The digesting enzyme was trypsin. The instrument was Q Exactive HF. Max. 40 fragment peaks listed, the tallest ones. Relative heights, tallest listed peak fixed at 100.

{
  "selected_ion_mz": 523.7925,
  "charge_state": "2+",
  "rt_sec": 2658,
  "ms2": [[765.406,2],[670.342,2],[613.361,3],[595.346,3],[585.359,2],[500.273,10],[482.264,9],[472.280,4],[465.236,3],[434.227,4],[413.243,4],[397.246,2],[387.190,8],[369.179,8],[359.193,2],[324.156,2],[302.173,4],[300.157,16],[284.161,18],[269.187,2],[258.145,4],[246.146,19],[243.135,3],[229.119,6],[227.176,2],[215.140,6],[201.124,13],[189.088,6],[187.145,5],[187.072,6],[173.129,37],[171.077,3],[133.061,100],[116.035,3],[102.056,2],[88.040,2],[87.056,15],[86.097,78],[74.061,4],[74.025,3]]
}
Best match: SLGELISTLN (99%)
Modifications: none
Formula: C45H79N11O17
Mass error: +4.7 ppm
Bond coverage: 7 of 9
Neutral mass: 1045.570 Da
What each peak is: immonium T 74.061, immonium L/I 86.097, immonium N 87.056, immonium E 102.056, y1-NH3 116.035, y1 133.061, ST-H2O internal 171.077, a2 173.129, GE internal 187.072, TL-CO internal 187.145, ST internal 189.088, b2 201.124, TL internal 215.140, LI internal 227.176, y2-NH3 229.119, EL internal 243.135, y2 246.146, b3 258.145, IST-H2O internal 284.161, LGE internal 300.157, IST internal 302.173, a4 359.193, b4-H2O 369.179, b4 387.190, LGEL internal 413.243, y4 434.227, a5 472.280, b5-H2O 482.264, b5 500.273, a6 585.359, b6-H2O 595.346, b6 613.361